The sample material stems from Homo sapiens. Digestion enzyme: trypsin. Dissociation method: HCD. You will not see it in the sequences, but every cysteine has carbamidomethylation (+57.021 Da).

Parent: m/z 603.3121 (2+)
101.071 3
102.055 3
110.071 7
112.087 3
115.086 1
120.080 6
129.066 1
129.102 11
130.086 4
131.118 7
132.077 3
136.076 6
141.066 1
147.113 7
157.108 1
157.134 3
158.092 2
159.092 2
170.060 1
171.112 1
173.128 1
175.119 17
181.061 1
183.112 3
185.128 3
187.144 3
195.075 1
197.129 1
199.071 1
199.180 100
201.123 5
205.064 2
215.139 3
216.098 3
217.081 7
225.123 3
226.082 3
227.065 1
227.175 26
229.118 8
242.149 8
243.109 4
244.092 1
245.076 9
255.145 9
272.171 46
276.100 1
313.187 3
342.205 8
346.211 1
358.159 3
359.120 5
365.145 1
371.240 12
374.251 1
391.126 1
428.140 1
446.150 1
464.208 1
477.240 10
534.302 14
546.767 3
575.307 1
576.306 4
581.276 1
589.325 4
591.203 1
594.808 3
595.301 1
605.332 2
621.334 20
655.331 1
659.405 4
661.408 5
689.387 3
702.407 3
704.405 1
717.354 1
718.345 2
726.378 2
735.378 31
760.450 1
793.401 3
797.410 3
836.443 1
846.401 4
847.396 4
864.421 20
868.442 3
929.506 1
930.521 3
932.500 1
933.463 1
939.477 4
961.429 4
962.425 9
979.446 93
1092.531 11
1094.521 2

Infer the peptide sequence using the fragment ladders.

Precursor: m/z 603.3121; charge: 2+; neutral mass: 1204.610 Da.

The y series goes from the C-terminus, and its starting value is water plus a proton (19.018):
y1 175.119: +156.101 = R
y2 272.171: +97.052 = P
y3 371.240: +99.069 = V
y4 534.302: +163.062 = Y
y5 621.334: +87.032 = S
y6 735.378: +114.044 = N
y7 864.421: +129.043 = E
y8 979.446: +115.025 = tentatively D
y9 1092.531: +113.085 = L/I
Remainder from the last y ion to MH+: 113.09 = L/I

Take a proton (1.007) as the start and read the b series from the N-terminus:
b2 227.175: +226.168 = tentatively L/I + L/I
b3 342.205: +115.030 = tentatively D

Reading, N- to C-terminus: LL{115.030}ENSYVPR (unresolved stretches are given as masses). Read L as L or I.

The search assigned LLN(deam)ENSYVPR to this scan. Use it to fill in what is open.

115.030 = N(deam) (calculated 115.027)
Calculated mass 1204.609 Da; observed 1204.610 Da.

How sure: very strong, 99%
Identified fragments: 175.119 -> y1, 272.171 -> y2, 371.240 -> y3, 534.302 -> y4, 621.334 -> y5, 735.378 -> y6, 864.421 -> y7, 979.446 -> y8, 1092.531 -> y9, 546.767 -> y9++, 227.175 -> b2, 342.205 -> b3, 157.108 -> y1-H2O, 158.092 -> y1-NH3, 255.145 -> y2-NH3, 718.345 -> y6-NH3, 847.396 -> y7-NH3, 961.429 -> y8-H2O, 962.425 -> y8-NH3, 199.180 -> a2, 197.129 -> internal VP, 201.123 -> internal LN(deam)-CO, 216.098 -> internal EN-CO, 217.081 -> internal N(deam)E-CO, 226.082 -> internal EN-H2O, 227.065 -> internal N(deam)E-H2O, 229.118 -> internal LN(deam), 244.092 -> internal EN, 245.076 -> internal N(deam)E, 358.159 -> internal LN(deam)E, 359.120 -> internal N(deam)EN, 365.145 -> internal NSY, 446.150 -> internal N(deam)ENS, 102.055 -> imm E, 112.087 -> imm R-NH3, 136.076 -> imm Y